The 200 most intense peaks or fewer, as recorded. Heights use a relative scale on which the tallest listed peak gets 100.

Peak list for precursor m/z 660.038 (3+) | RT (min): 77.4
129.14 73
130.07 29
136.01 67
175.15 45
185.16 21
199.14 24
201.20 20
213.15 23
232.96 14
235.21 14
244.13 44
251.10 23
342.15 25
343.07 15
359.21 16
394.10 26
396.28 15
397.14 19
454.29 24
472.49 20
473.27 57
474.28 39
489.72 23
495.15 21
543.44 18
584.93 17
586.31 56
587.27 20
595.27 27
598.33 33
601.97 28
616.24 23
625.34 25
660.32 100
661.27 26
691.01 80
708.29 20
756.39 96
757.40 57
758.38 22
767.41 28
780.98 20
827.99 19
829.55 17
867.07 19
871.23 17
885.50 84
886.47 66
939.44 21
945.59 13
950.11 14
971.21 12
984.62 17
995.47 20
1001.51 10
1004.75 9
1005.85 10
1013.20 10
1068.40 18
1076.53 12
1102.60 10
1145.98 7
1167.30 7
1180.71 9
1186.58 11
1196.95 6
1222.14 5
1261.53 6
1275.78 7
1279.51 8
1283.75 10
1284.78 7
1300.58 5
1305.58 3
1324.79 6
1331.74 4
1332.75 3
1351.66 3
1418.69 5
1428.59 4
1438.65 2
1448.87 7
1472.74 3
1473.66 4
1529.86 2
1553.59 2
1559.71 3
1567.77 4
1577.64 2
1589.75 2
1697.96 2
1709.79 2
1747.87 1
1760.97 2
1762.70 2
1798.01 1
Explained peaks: 175.15 -> y1 | 359.21 -> y3 | 473.27 -> y4 | 586.31 -> y5 | 756.39 -> y7 | 885.50 -> y8 | 984.62 -> y9 | 1186.58 -> y11 | 1283.75 -> y12 | 691.01 -> y13(2+) | 213.15 -> b2 | 598.33 -> b5 | 454.29 -> b8(2+) | 1279.51 -> b12 | 342.15 -> y3-NH3 | 584.93 -> y11-H2O(2+) | 1076.53 -> b10-NH3 | 1261.53 -> b12-H2O | 185.16 -> a2 | 587.27 -> y5 isotope | 757.40 -> y7 isotope | 1284.78 -> y12 isotope
Proposed peptide: VLKEQPPDSVEGLLNALR (secure)
Molecular formula: C87H148N24O28; Calculated monoisotopic mass: 1977.0895 Da; Intensity explained: 37%; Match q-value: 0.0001; Neutral mass: 1977.092 Da

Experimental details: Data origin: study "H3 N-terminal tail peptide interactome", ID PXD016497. Sample origin: Xenopus laevis. The protease here was trypsin. Run on Orbitrap Fusion, fragmented with HCD. Fragment masses are of low resolution, good to about 0.5 m/z.